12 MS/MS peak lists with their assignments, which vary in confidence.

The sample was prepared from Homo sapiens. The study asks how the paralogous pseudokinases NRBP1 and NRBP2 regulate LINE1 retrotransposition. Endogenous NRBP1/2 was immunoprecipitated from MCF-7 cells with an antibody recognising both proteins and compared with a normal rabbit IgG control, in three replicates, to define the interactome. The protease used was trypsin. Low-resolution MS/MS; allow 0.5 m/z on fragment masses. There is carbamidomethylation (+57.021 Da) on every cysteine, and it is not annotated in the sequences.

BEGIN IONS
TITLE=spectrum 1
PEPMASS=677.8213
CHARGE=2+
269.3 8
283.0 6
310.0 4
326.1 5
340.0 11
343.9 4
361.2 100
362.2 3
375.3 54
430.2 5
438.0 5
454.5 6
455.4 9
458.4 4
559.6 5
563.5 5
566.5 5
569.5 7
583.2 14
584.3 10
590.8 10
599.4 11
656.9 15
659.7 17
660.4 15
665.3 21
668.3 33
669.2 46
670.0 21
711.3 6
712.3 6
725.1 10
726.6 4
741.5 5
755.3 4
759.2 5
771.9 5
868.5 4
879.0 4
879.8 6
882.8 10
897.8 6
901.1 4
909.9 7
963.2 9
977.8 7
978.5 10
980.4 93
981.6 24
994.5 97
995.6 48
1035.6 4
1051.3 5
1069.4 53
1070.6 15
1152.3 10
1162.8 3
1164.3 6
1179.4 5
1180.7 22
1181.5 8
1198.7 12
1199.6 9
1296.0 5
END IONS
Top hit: not identified

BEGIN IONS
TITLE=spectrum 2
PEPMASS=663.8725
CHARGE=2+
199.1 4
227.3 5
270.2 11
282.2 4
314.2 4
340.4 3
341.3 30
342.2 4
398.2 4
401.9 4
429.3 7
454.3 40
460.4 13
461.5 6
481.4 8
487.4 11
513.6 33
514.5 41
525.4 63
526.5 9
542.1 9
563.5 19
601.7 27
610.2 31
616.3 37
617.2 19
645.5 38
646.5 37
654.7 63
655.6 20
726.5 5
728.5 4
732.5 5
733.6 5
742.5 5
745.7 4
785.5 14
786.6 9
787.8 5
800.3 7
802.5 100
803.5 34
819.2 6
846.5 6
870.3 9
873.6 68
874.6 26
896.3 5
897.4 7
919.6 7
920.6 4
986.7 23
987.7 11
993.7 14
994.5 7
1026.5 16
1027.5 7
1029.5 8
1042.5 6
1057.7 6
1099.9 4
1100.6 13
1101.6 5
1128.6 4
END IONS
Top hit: (+26)-TAAALAPASLTSAR, probability 40%
Peak labels: 802.5 is y8; 401.9 is y8++; 873.6 is y9 +A; 986.7 is y10 +L; 1057.7 is y11 +A; 1128.6 is y12 +A; 199.1 is b2 +(+26)-TA; 270.2 is b3 +A; 341.3 is b4 +A; 454.3 is b5 +L; 525.4 is b6 +A; 785.5 is y8-NH3; 654.7 is precursor-H2O++; 526.5 is b6 13C; 803.5 is y8 13C; 874.6 is y9 13C; 987.7 is y10 13C

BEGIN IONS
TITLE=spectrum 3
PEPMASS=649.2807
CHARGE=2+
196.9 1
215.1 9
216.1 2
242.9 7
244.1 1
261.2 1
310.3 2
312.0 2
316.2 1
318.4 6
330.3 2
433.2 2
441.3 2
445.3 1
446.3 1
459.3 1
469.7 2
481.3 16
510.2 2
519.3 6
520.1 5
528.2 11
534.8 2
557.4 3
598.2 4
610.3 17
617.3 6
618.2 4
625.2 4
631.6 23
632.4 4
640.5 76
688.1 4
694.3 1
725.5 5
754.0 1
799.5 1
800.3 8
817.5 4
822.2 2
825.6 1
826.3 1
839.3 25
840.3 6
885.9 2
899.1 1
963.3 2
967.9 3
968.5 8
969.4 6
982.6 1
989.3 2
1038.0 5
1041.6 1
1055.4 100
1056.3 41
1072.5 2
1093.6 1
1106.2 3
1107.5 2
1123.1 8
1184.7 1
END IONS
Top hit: LESENDEYE(me)R, probability 90%
Calculated mass: 1296.5470 Da
Peak labels: 318.4 is y2 +E(me)R; 481.3 is y3 +Y; 610.3 is y4 +E; 725.5 is y5 +D; 839.3 is y6 +N; 968.5 is y7 +E; 1055.4 is y8 +S; 528.2 is y8++; 817.5 is b7; 519.3 is y8-H2O++; 312.0 is b3-H2O; 441.3 is b4-H2O; 800.3 is b7-NH3; 215.1 is a2; 640.5 is precursor-H2O++; 840.3 is y6 13C; 969.4 is y7 13C; 1056.3 is y8 13C

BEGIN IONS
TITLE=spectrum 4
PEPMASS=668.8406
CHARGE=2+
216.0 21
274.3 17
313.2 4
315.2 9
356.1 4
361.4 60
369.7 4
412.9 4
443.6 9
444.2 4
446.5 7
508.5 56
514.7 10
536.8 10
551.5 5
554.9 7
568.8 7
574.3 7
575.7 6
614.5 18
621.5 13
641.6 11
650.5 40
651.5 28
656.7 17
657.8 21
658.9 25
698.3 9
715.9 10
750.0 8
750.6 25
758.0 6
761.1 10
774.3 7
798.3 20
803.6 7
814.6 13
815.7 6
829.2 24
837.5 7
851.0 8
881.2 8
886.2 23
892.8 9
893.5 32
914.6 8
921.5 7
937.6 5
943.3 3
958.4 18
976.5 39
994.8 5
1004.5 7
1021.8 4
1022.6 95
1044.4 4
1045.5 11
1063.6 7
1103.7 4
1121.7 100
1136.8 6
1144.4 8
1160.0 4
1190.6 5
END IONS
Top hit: SQVEE(me)ELFSVR, probability 85%
Calculated mass: 1335.6670 Da
Peak labels: 274.3 is y2 +VR; 361.4 is y3 +S; 508.5 is y4 +F; 621.5 is y5 +L; 750.6 is y6 +E; 893.5 is y7 +E(me); 1022.6 is y8 +E; 1121.7 is y9 +V; 216.0 is b2 +SQ; 315.2 is b3 +V; 444.2 is b4 +E; 976.5 is b8; 1063.6 is b9 +S; 1004.5 is y8-H2O; 1103.7 is y9-H2O; 698.3 is b6-H2O; 1045.5 is b9-H2O

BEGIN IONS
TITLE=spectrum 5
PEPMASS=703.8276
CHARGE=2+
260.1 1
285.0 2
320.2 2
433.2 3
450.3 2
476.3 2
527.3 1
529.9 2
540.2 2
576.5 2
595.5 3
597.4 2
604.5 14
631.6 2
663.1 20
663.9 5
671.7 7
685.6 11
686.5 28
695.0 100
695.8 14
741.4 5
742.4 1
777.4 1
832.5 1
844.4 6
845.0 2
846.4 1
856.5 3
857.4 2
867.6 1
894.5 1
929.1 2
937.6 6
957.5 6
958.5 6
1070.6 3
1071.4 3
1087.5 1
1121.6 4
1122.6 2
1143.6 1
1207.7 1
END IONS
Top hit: QAHLTN(deam)QYM(ox)QR, probability 50%; QAHLTNQ(deam)YM(ox)QR, probability 40%
The site of the modification is ambiguous.
Peak labels, assuming the first: 741.4 is y5; 856.5 is y6 +N(deam); 1070.6 is y8 +LT; 604.5 is y9++ +H; 320.2 is b3-NH3; 695.0 is precursor-H2O++; 742.4 is y5 13C

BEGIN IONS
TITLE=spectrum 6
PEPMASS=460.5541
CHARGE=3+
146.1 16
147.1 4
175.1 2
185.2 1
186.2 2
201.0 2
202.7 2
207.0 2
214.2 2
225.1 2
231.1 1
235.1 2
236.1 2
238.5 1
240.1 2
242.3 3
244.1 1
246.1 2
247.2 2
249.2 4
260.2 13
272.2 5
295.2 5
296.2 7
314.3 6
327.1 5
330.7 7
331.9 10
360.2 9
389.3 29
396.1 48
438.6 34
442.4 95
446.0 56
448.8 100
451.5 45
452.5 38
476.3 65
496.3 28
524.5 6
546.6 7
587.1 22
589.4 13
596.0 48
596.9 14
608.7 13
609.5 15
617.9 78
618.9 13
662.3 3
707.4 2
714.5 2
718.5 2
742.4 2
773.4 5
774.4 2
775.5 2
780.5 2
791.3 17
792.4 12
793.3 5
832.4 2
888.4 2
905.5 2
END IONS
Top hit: SEDGSGKGAAMVTAV, probability 90%
Calculated mass: 1378.6398 Da
Peak labels: 662.3 is y7; 476.3 is b5; 718.5 is b8 +GKG; 272.2 is y3-H2O; 314.3 is b3-H2O; 389.3 is y4 or b4; 496.3 is b11++ or y11++

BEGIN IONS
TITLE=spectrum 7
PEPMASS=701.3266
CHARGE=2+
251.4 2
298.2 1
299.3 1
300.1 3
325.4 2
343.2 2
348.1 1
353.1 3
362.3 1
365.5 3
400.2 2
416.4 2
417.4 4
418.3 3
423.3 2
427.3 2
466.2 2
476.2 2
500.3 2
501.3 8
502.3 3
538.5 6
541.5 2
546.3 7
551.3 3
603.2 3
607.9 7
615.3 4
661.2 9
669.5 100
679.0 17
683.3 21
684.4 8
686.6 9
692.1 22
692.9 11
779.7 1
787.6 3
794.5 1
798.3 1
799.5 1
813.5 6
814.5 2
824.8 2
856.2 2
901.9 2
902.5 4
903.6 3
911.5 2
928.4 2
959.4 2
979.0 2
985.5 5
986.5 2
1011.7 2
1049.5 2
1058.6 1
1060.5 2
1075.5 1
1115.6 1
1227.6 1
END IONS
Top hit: (+26)-YYM(ox)DLKENQR, probability 80%
Peak labels: 417.4 is y3 +NQR; 546.3 is y4 +E; 787.6 is y6 +LK; 902.5 is y7 +D; 353.1 is b2 +(+26)-YY; 500.3 is b3 +M(ox); 615.3 is b4 +D; 985.5 is b7 +LKE; 1227.6 is b9 +NQ; 692.1 is precursor-H2O++; 903.6 is y7 13C; 986.5 is b7 13C

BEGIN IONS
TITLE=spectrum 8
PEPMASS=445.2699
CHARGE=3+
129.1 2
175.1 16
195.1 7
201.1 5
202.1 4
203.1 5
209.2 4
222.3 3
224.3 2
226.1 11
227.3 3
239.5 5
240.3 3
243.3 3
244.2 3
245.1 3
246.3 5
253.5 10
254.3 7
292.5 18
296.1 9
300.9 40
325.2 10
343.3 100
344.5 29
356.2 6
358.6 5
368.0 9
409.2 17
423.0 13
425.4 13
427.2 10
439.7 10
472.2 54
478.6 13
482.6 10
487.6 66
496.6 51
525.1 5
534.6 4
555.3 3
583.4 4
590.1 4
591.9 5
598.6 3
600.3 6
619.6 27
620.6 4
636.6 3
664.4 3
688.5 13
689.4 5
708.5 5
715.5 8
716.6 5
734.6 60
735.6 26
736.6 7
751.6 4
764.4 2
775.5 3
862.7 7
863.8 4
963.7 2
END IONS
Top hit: (+26)-LRLPLDKEPAR, probability 85%
Calculated mass: 1332.7878 Da
Peak labels: 175.1 is y1 +R; 246.3 is y2 +A; 343.3 is y3 +P; 472.2 is y4 +E; 600.3 is y5 +K; 300.9 is y5++; 715.5 is y6 +D; 296.1 is b2 +(+26)-LR; 409.2 is b3 +L; 619.6 is b5 +PL; 734.6 is b6 +D; 368.0 is b6++; 862.7 is b7 +K; 496.6 is b8++ +E; 325.2 is y3-H2O; 423.0 is b7-H2O++; 487.6 is b8-H2O++; 439.7 is precursor-H2O+++; 620.6 is b5 13C; 716.6 is y6 13C; 735.6 is b6 13C; 863.8 is b7 13C

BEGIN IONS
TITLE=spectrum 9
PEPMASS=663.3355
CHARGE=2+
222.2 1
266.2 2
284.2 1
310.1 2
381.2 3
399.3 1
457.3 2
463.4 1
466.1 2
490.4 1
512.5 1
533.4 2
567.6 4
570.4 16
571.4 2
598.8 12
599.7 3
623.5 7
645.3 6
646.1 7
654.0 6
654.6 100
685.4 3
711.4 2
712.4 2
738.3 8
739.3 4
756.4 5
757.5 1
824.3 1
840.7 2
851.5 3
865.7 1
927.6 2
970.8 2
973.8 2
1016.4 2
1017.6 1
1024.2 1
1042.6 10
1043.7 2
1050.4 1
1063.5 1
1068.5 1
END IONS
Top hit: (+26)-EKDLEDLFYK, probability 75%
Peak labels: 310.1 is y2 +YK; 570.4 is y4 +LF; 685.4 is y5 +D; 1042.6 is y8 +DLE; 756.4 is b6; 381.2 is b3-H2O; 623.5 is b5-H2O; 738.3 is b6-H2O; 851.5 is b7-H2O; 654.6 is precursor-H2O++; 571.4 is y4 13C; 739.3 is b6-H2O 13C; 757.5 is b6 13C; 1043.7 is y8 13C

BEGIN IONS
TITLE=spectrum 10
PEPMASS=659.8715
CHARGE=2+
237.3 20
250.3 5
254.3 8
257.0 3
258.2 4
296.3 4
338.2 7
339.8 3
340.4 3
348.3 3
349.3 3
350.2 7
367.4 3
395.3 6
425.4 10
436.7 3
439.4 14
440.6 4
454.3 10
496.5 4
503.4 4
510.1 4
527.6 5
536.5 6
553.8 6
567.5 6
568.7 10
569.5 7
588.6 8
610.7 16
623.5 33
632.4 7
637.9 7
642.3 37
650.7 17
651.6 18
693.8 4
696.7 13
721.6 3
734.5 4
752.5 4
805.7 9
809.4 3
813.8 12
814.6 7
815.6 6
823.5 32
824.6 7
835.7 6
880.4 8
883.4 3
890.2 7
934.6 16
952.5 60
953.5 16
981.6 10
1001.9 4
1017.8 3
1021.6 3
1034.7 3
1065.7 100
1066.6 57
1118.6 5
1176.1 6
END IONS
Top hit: (+26)-VKLEAEIATYR, probability 75%
Peak labels: 338.2 is y2 +YR; 439.4 is y3 +T; 510.1 is y4 +A; 623.5 is y5 +I; 752.5 is y6 +E; 823.5 is y7 +A; 952.5 is y8 +E; 1065.7 is y9 +L; 254.3 is b2 +(+26)-VK; 367.4 is b3 +L; 496.5 is b4 +E; 567.5 is b5 +A; 696.7 is b6 +E; 880.4 is b8 +IA; 981.6 is b9 +T; 734.5 is y6-H2O; 934.6 is y8-H2O; 237.3 is b2-NH3; 650.7 is precursor-H2O++; 440.6 is y3 13C; 824.6 is y7 13C; 953.5 is y8 13C; 1066.6 is y9 13C

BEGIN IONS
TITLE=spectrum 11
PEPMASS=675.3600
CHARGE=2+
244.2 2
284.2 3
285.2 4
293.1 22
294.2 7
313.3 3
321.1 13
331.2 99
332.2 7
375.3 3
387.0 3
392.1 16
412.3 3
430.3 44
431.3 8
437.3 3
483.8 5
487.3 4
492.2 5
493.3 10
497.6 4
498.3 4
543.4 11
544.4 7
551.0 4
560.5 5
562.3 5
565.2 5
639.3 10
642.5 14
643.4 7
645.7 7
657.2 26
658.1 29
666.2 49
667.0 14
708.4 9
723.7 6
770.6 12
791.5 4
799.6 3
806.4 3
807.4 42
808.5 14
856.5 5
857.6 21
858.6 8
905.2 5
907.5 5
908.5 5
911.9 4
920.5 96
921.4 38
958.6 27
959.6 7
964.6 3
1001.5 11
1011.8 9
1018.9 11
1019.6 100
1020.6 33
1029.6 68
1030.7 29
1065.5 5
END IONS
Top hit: (+26)-YMATSQVLVPSK, probability 90%
Calculated mass: 1348.7061 Da
Peak labels: 331.2 is y3 +PSK; 430.3 is y4 +V; 543.4 is y5 +L; 642.5 is y6 +V; 770.6 is y7 +Q; 857.6 is y8 +S; 958.6 is y9 +T; 1029.6 is y10 +A; 321.1 is b2 +(+26)-YM; 392.1 is b3 +A; 493.3 is b4 +T; 708.4 is b6 +SQ; 807.4 is b7 +V; 920.5 is b8 +L; 1019.6 is b9 +V; 313.3 is y3-H2O; 412.3 is y4-H2O; 562.3 is b5-H2O; 1001.5 is b9-H2O; 293.1 is a2; 666.2 is precursor-H2O++; 431.3 is y4 13C; 643.4 is y6 13C; 808.5 is b7 13C; 858.6 is y8 13C; 921.4 is b8 13C; 959.6 is y9 13C; 1020.6 is b9 13C; 1030.7 is y10 13C

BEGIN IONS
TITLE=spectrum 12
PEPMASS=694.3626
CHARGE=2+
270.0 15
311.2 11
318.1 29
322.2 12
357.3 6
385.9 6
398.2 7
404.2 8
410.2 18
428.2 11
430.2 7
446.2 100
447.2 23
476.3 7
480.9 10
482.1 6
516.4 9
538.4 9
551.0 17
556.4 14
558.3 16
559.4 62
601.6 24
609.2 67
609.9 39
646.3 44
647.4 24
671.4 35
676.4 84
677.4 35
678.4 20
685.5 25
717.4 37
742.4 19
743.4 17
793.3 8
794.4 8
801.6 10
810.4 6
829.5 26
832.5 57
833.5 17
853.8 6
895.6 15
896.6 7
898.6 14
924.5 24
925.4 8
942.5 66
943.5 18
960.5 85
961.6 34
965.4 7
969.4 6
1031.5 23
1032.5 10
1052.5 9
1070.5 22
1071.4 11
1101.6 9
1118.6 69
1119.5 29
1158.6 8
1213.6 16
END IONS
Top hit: GIVSAQDASLQE(me)R, probability 90%
Calculated mass: 1386.7103 Da
Peak labels: 318.1 is y2 +E(me)R; 446.2 is y3 +Q; 559.4 is y4 +L; 646.3 is y5 +S; 717.4 is y6 +A; 832.5 is y7 +D; 960.5 is y8 +Q; 480.9 is y8++; 1031.5 is y9 +A; 516.4 is y9++; 1118.6 is y10 +S; 609.2 is y11++ +V; 270.0 is b3 +GIV; 357.3 is b4 +S; 556.4 is b6 +AQ; 671.4 is b7 +D; 742.4 is b8 +A; 829.5 is b9 +S; 942.5 is b10 +L; 1070.5 is b11 +Q; 1213.6 is b12 +E(me); 1101.6 is y10-NH3; 410.2 is b5-H2O; 924.5 is b10-H2O; 1052.5 is b11-H2O; 428.2 is b5 or y3-H2O; 685.5 is precursor-H2O++; 447.2 is y3 13C; 647.4 is y5 13C; 833.5 is y7 13C; 943.5 is b10 13C; 961.6 is y8 13C; 1032.5 is y9 13C; 1071.4 is b11 13C; 1119.5 is y10 13C